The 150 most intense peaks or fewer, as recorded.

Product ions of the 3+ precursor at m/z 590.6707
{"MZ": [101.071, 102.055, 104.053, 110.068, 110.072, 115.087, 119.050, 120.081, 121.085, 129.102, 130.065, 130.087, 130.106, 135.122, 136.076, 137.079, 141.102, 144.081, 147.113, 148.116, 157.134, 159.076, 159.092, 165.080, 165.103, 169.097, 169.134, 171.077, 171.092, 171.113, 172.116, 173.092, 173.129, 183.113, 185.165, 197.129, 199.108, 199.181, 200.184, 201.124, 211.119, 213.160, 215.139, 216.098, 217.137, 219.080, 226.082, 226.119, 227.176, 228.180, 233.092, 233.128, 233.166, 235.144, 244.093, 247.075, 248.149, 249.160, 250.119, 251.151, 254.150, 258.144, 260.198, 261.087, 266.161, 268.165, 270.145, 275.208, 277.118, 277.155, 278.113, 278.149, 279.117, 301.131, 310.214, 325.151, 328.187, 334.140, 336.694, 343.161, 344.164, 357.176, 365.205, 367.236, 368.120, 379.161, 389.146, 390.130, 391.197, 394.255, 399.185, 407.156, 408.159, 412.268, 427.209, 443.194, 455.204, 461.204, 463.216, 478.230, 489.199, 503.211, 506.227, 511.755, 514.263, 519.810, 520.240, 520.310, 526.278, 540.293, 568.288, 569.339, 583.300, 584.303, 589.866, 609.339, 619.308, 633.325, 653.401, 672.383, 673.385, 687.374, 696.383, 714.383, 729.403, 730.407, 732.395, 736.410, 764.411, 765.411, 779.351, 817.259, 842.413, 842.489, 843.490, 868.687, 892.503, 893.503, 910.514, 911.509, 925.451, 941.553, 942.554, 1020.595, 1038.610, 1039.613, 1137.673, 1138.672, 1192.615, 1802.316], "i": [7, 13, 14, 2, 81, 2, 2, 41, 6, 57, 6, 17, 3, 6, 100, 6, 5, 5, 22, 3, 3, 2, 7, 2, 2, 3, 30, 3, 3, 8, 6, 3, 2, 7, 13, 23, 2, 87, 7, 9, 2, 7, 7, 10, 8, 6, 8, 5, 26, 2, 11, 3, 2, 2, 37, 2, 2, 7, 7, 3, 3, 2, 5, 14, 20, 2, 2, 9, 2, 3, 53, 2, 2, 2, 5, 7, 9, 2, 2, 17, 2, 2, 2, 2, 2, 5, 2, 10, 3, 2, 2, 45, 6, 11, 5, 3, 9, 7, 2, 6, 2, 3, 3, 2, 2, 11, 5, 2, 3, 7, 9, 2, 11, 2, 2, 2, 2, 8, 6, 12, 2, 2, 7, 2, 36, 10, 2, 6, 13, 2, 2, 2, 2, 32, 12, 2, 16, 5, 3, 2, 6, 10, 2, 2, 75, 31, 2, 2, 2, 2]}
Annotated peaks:
  147.113 y1 +K
  275.208 y2 +K
  412.268 y3 +H
  672.383 y5 +PY
  336.694 y5(2+)
  729.403 y6 +G
  365.205 y6(2+)
  842.489 y7 +L
  941.553 y8 +V
  1038.610 y9 +P
  519.810 y9(2+)
  1137.673 y10 +V
  569.339 y10(2+)
  227.176 b2 +LL
  633.325 b5 +YNE
  732.395 b6 +V
  129.102 y1-H2O
  130.087 y1-NH3
  394.255 y3-H2O
  328.187 y5-NH3(2+)
  714.383 b6-H2O
  910.514 b8-H2O
  199.181 a2
  169.134 int. VP-CO
  171.113 int. LG
  185.165 int. VL-CO
  197.129 int. VP
  213.160 int. VL
  216.098 int. NE-CO
  226.082 int. NE-H2O
  244.093 int. NE
  249.160 int. LY-CO
  250.119 int. YN-CO
  266.161 int. HK
  268.165 int. LGP
  277.155 int. LY
  278.113 int. YN
  301.131 int. YH
  310.214 int. PVL
  325.151 int. NEV-H2O
  343.161 int. NEV
  367.236 int. PVLG
  389.146 int. YNE-H2O
  391.197 int. LYN
  407.156 int. YNE
  455.204 int. GPYH
  506.227 int. YNEV
  520.240 int. LYNE
  526.278 int. PYHK
  102.055 E immonium
  110.072 H immonium
  136.076 Y immonium
  130.106 y1-H2O M+1
  137.079 Y immonium M+1
  148.116 y1 M+1
  200.184 a2 M+1
  228.180 b2 M+1
  279.117 int. YN M+1
  344.164 int. NEV M+1
  408.159 int. YNE M+1
  520.310 y9(2+) M+1
  673.385 y5 M+1
  730.407 y6 M+1
  843.490 y7 M+1
  911.509 b8-H2O M+1
  942.554 y8 M+1
  1039.613 y9 M+1
  1138.672 y10 M+1
Rank 1: LLYNEVPVLGPYHKK 99%
Modifications: none
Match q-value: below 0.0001
Species: Mus musculus
Stretches of unproven order: Y3-E5, P11-Y12

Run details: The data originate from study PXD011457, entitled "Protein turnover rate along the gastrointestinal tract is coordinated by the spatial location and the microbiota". Taxon: Mus musculus. Sample details: fraction: SAX fraction pH 3. Peptides were generated by digestion with trypsin. The fragmentation method was HCD.